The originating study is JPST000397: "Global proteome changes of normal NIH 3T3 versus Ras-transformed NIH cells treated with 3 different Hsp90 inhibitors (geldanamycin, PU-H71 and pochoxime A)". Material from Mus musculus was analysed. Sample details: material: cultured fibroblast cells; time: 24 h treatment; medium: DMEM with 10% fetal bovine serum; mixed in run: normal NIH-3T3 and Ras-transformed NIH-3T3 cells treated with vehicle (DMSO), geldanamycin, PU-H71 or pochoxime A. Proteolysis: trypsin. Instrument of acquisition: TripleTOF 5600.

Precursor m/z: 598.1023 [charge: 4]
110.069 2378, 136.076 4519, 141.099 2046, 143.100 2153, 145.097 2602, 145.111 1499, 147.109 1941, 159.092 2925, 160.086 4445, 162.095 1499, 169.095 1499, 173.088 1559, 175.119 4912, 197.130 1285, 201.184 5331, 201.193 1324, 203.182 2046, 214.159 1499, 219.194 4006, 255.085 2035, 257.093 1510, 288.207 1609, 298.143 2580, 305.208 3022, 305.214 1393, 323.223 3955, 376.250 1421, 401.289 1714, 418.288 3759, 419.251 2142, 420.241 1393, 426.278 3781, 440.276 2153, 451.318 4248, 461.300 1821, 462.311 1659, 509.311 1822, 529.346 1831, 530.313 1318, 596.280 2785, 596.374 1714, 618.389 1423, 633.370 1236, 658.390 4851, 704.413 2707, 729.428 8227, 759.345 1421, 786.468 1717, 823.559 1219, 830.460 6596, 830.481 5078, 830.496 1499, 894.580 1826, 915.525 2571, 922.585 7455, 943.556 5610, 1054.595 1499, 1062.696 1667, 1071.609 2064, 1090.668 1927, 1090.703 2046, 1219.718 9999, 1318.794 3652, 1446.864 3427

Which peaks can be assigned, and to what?
  175.119 y1 +R
  288.207 y2 +L
  401.289 y3 +L
  529.346 y4 +Q
  658.390 y5 +E
  729.428 y6 +A
  830.481 y7 +T
  943.556 y8 +I
  1071.609 y9 +Q
  419.251 b1 +[iTRAQ8plex]-N
  426.278 b2++ +K[iTRAQ8plex]
  922.585 b3 +A
  1090.668 b5 +PA
  1219.718 b6 +E
  1318.794 b7 +V
  1446.864 b8 +Q
  1054.595 y9-NH3
  823.559 a2
  894.580 a3
  169.095 int AP
  305.214 intact tag

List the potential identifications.
[iTRAQ8plex]-NK[iTRAQ8plex]APAEVQITAEQLLR 99%

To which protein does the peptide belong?
Crooked neck-like protein 1 (Crnkl1, P63154), residues 20 to 35.

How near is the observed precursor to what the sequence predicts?
Since the calculated m/z is 598.1060, the error works out to -6.2 ppm.

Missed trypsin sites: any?
1; cleavage was missed after K2.